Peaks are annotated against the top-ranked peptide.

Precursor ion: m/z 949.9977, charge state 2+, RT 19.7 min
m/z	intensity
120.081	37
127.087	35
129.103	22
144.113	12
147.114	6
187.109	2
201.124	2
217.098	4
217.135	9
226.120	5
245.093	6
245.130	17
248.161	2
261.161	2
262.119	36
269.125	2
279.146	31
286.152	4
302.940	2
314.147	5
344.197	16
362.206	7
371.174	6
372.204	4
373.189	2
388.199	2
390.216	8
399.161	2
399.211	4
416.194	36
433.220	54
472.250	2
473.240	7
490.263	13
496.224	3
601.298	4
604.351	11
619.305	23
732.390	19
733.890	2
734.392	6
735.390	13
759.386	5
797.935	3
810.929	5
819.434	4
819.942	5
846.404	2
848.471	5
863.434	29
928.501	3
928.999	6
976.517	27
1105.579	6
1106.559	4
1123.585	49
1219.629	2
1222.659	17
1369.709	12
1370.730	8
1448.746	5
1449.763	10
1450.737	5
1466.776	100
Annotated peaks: 147.114 is y1, 248.161 is y2, 362.206 is y3, 490.263 is y4, 619.305 is y5, 732.390 is y6, 863.434 is y7, 976.517 is y8, 1123.585 is y9, 1222.659 is y10, 1466.776 is y12, 733.890 is y12²⁺, 819.434 is y13²⁺, 262.119 is b2, 433.220 is b3, 129.103 is y1-H2O, 344.197 is y3-H2O, 472.250 is y4-H2O, 473.240 is y4-NH3, 601.298 is y5-H2O, 846.404 is y7-NH3, 1105.579 is y9-H2O, 1106.559 is y9-NH3, 1449.763 is y12-NH3, 810.929 is y13-NH3²⁺, 245.093 is b2-NH3, 416.194 is b3-NH3, 759.386 is b6-NH3, 217.135 is int PF-CO, 245.130 is int PF, 261.161 is int FL, 286.152 is int NK(carb), 604.351 is int PFVFL, 735.390 is int PFVFLM, 120.081 is F immonium, 819.942 is y13²⁺ 13C
Candidate sequences:
* FNK(carb)PFVFLMIEQNTK - 0.98
Modifications: carbamylation on K3
Chemical formula: C89H135N21O23S
Monoisotopic mass: 1897.9760 Da
Precursor mass error: +2.5 ppm
Order not shown by the fragments: F1-N2, P4-F5

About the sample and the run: The sample under study is from Homo sapiens. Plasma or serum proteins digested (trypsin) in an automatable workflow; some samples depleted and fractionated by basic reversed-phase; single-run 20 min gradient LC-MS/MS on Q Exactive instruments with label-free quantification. Proteins were subjected to digestion with trypsin. Fragment ions were generated by HCD.